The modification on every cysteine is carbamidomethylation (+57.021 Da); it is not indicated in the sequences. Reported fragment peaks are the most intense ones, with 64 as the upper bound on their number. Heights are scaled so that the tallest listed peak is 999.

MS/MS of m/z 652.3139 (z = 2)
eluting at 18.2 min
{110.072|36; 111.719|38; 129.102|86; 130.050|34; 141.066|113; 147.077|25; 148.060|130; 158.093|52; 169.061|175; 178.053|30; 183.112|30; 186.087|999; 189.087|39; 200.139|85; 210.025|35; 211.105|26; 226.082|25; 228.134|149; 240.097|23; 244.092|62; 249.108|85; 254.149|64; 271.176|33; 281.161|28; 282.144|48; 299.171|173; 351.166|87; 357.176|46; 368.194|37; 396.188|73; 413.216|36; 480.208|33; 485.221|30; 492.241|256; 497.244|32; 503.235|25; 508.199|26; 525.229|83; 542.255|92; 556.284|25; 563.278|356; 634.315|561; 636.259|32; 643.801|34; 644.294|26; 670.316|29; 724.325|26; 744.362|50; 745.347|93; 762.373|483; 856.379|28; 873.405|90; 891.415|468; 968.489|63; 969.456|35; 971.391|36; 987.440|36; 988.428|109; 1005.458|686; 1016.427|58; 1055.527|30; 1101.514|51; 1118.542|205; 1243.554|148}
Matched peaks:
ion	m/z
b2	186.09
y9	1005.46
y6	634.32
y7	762.37
y8	891.42
y5	563.28
y4	492.24
y10	1118.54
b2-NH3	169.06
b3	299.17
int NL	228.13
y1	148.06
y9-NH3	988.43
y7-NH3	745.35
b5	542.26
y8-H2O	873.41
y2	249.11
int NL-CO	200.14
b5-NH3	525.23
b4-NH3	396.19
b9	968.49
int NE	244.09
a2	158.09
y10-NH3	1101.51
y7-H2O	744.36
b3-NH3	282.14
int LNE	357.18
int ST	189.09
b4	413.22
y9-H2O	987.44
y1-H2O	130.05
precursor-NH3++	643.80
a3	271.18
b10	1055.53
b6	670.32
b3-H2O	281.16
b7-NH3	724.33
y9++	503.24
int NE-H2O	226.08
Putative peptide: ANLNEQAARSTE
Estimated probability: 99%
Not ruled out: n/a
Calculated monoisotopic mass: 1302.6164 Da
Mass error: -2.4 ppm
Matched intensity: 84%
Bond coverage: 10 of 11
Source protein: Alpha-internexin (INA, Q16352)
Observed mass: 1302.613 Da
Termini: one end was not made by the enzyme
Residues whose order the peaks leave open: A1-N2

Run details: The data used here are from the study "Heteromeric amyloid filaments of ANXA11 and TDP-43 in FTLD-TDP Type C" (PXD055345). The sample analysed here came from Homo sapiens. Experimental condition: material: prefrontal cortex, sarkosyl-insoluble filament extract; clinical group: FTLD-TDP type C; extract: sarkosyl-insoluble, chymotrypsin digest; fraction: 1. Digestion: chymotrypsin. Mass spectrometer: Q Exactive Plus. Fragmentation method: HCD.